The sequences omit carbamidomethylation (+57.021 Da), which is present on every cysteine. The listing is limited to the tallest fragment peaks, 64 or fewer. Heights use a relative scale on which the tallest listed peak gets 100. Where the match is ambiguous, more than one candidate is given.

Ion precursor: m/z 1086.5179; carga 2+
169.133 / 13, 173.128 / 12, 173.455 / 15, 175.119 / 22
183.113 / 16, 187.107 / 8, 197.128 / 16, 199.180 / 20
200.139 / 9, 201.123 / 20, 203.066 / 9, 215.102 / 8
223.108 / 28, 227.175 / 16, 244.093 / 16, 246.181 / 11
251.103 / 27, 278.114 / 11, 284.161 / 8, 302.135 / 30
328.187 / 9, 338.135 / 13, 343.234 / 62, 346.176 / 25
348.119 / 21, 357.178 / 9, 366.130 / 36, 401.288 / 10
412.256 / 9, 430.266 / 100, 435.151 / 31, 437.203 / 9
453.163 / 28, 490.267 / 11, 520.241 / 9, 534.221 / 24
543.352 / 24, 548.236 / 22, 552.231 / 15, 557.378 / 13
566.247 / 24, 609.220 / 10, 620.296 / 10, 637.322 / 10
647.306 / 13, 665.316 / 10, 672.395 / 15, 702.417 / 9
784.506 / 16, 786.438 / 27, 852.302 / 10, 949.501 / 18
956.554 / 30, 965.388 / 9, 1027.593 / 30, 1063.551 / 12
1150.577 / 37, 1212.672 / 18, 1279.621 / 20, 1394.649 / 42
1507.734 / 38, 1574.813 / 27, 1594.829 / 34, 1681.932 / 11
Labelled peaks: internal PV-CO at 169.13 | a2 at 173.13 | b2-H2O at 183.11 | internal DV-CO at 187.11 | internal PV at 197.13 | b2 at 201.12 | internal SD at 203.07 | internal DV at 215.10 | internal SY-CO at 223.11 | internal NE at 244.09 | y2 at 246.18 | internal SY at 251.10 | internal NY at 278.11 | internal SPV at 284.16 | internal SDV at 302.14 | internal DVL at 328.19 | internal SYS at 338.14 | y3 at 343.23 | b3-H2O at 346.18 | internal YSD-H2O at 348.12 | internal NEI at 357.18 | internal YSD at 366.13 | y4-H2O at 412.26 | y4 at 430.27 | internal SYSD at 453.16 | internal YNEI at 520.24 | y5 at 543.35 | b5-H2O at 548.24 | b5 at 566.25 | a6 at 637.32 | b6-H2O at 647.31 | b6 at 665.32 | y6 at 672.40 | y7 at 786.44 | y8 at 949.50 | y9 at 1063.55 | y10 at 1150.58 | y11 at 1279.62 | y12 at 1394.65 | y13 at 1507.73
Ranked matches: {"LSYSDVLDESNYNEISPVK": 0.99}
Modified residues: none; Precursor mass error: -2.7 ppm; Intensity explained: 68%; Bonds covered: 14 of 18; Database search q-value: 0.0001; Taxon: Fusobacterium nucleatum; Observed mass: 2171.021 Da; Residues whose order the peaks leave open: L1-S2, Y3-D5, V18-K19

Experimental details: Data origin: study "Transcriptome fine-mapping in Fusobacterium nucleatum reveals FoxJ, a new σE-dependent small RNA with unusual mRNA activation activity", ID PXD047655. The material is from Fusobacterium nucleatum subsp. nucleatum ATCC 23726. Gel band excision with in-gel trypsin digestion, or reduction/alkylation, acetone precipitation, Lys-C/trypsin digestion of total protein; nanoLC-MS/MS on Orbitrap Fusion ETD with EASY-nLC 1000; MaxQuant label-free quantification. Sample details: strain: ATCC 23726; material: cells; genome: NZ_CP028109.1. Digestion of the proteins employed trypsin. Mass spectrometer Orbitrap Fusion, fragmentation HCD.